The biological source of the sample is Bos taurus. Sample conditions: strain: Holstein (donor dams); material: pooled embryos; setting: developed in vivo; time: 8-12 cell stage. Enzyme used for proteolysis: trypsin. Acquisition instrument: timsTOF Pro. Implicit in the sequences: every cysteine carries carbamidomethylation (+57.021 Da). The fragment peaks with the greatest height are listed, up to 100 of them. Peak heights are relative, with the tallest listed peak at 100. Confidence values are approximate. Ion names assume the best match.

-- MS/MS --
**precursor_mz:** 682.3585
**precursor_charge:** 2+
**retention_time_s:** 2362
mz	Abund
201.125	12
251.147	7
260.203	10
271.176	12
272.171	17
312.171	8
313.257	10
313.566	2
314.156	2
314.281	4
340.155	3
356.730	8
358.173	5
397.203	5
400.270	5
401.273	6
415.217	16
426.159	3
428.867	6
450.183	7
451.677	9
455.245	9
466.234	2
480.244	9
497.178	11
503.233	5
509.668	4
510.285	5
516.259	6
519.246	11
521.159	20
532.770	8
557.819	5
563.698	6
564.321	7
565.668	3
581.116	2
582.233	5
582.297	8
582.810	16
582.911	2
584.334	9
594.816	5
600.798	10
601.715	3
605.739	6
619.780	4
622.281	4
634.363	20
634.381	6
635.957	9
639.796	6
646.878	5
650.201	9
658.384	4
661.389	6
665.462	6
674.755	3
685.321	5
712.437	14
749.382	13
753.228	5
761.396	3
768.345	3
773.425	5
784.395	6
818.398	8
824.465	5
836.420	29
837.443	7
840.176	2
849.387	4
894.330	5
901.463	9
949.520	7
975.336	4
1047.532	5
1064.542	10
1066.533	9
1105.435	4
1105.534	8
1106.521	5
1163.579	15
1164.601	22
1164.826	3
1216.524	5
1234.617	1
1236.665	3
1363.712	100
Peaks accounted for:
- y2, 272.171
- y3, 400.270
- y5, 634.363
- y6, 749.382
- y7, 836.420
- y8, 949.520
- y9, 1064.542
- y9++, 532.770
- y10++, 582.297
- b2, 201.125
- b4, 415.217
- b4-H2O, 397.203
- b5-H2O, 510.285
- parent, 1363.712
Peptide candidates:
1. TVVDLSDAYKPR: 0.99
Formula: C60H98N16O20 | Calculated monoisotopic mass: 1362.7143 Da | Protein match: Coiled-coil domain-containing protein 93 (CCDC93, A0AAA9RRF6) | Position in protein: 228-239 | Protein's organism: Bos taurus | Neutral mass: 1362.702 Da